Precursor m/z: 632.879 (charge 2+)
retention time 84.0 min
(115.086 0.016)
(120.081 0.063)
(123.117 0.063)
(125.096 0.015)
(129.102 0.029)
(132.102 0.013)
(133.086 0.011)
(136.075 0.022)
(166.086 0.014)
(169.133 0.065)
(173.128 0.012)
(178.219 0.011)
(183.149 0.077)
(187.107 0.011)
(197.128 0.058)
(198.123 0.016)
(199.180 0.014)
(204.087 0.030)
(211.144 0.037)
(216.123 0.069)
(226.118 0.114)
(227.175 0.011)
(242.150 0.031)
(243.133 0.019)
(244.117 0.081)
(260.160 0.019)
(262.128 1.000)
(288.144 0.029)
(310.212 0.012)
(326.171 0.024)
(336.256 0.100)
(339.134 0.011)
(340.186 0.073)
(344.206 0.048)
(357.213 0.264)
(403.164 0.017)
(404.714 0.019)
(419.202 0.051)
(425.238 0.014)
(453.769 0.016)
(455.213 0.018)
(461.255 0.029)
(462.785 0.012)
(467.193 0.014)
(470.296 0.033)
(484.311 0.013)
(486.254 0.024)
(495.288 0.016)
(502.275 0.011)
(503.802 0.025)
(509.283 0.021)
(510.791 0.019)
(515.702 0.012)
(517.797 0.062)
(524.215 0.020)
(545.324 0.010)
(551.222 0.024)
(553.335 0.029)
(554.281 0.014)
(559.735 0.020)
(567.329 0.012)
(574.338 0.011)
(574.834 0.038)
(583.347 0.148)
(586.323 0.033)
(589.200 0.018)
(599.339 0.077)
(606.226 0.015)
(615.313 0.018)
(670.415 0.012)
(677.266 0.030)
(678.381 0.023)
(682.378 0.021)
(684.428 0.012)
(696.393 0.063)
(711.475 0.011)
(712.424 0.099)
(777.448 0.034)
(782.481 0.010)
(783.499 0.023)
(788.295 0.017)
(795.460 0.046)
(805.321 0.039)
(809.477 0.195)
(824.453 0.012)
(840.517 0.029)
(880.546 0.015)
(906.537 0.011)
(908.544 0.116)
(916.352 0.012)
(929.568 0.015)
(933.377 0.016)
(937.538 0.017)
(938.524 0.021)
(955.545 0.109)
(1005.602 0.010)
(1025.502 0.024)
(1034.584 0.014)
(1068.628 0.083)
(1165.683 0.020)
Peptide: VPLDEKLLPQL
Chance of being right: 0.99
Close rivals: none
Mods: none | Molecular formula: C59H101N13O17 | Cleavages seen: 10 of 10 | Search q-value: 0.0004
Annotated peaks: y3 357.21, y10++ 583.35, b8 908.54, y8 955.55, y9 1068.63, y3-NH3 340.19, a2 169.13, int PLDEKL 696.39, b2 197.13, b7 795.46, y10-NH3++ 574.83, b7-H2O 777.45, y4 470.30, y2-H2O 242.15, y7 840.52, int PLD 326.17, int LDEK 486.25, b6 682.38, y8-NH3 938.52, y10 1165.68, y2-NH3 243.13, y2 260.16, int PLDE 455.21, y8-H2O 937.54, a8 880.55, b4 425.24, b5 554.28, int EKLL 484.31, y1 132.10, b10++ 567.33, b3 310.21, y10-H2O++ 574.34, y6 711.48, b9 1005.60

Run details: Organism of origin: Homo sapiens. Sample conditions: extract: HLA-I bound peptides (immunoprecipitation). The workflow contained no protease digestion step. Acquired on Orbitrap Fusion Lumos with HCD.